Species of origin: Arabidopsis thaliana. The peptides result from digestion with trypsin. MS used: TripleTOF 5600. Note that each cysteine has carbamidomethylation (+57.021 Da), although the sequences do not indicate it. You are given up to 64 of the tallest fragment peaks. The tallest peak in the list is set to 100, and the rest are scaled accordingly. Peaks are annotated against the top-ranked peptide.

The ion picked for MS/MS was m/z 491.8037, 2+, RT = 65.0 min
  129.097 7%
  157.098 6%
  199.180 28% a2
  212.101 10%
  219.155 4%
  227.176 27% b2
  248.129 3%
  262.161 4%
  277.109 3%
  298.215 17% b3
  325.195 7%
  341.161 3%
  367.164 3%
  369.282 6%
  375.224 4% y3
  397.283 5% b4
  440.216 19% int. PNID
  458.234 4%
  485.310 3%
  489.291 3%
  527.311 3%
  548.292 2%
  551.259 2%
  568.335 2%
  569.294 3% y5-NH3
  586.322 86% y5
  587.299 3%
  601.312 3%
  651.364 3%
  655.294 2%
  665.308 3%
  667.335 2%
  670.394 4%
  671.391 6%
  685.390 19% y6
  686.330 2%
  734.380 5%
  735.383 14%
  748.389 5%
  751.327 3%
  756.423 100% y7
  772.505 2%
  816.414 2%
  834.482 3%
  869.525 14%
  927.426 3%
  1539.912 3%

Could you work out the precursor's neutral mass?
981.593 Da [(m/z − 1.00728) × 2].

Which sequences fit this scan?
LLAVPNIDK, probability 99%